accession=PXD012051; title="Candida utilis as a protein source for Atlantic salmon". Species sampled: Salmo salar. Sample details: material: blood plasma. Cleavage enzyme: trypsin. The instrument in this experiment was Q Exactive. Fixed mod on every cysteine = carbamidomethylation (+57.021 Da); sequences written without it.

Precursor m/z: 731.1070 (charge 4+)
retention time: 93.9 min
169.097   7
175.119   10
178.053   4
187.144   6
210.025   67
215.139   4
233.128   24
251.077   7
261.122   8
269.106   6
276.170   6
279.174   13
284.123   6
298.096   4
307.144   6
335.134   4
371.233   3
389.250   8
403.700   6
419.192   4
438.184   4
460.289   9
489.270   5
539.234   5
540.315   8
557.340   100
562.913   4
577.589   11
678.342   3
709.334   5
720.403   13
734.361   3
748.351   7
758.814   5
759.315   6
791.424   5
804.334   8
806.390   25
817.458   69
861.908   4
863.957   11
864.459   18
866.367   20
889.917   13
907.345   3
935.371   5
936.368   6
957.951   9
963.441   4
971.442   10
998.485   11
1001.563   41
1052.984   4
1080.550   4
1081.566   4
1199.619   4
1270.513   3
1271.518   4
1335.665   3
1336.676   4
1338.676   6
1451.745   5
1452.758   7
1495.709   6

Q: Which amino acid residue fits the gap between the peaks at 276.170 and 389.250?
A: The two peaks differ by 113.080; this matches leucine or isoleucine (L/I), residue mass 113.084.

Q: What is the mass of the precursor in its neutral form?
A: Computed: 2920.399 Da. Method: (m/z − 1.00728) × 4.

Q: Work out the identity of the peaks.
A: 557.340 y5, 817.458 y7, 233.128 int YP-CO, 279.174 y5²⁺, 720.403 y6, 889.917 b15²⁺, 971.442 b16²⁺, 175.119 y1, 460.289 y4, 540.315 y5-NH3, 389.250 y3, 261.122 int YP, 748.351 b12²⁺, 169.097 int PA, 276.170 y2, 1495.709 b12, 284.123 int PEG, 187.144 int LT-CO, 791.424 b7, 215.139 int LT, 1336.676 b11+i, 1052.984 b17²⁺, 298.096 int HC, 1335.665 b11, 678.342 b6, 371.233 b3

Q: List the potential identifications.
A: KLEYGSIMIYHCPEGYYPYPALTR
P(correct): 99%

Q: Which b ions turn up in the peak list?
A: b3, b6, b7, b11, b12, b15, b16 and b17.

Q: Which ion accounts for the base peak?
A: m/z 557.340: y5, the last 5 residues (PALTR), charge 1+.

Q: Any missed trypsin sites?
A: The enzyme failed to cut after K1, giving a count of 1.

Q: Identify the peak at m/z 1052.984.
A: It is b17²⁺ at m/z 1052.984: the first 17 residues (KLEYGSIMIYHCPEGYY), charge 2+.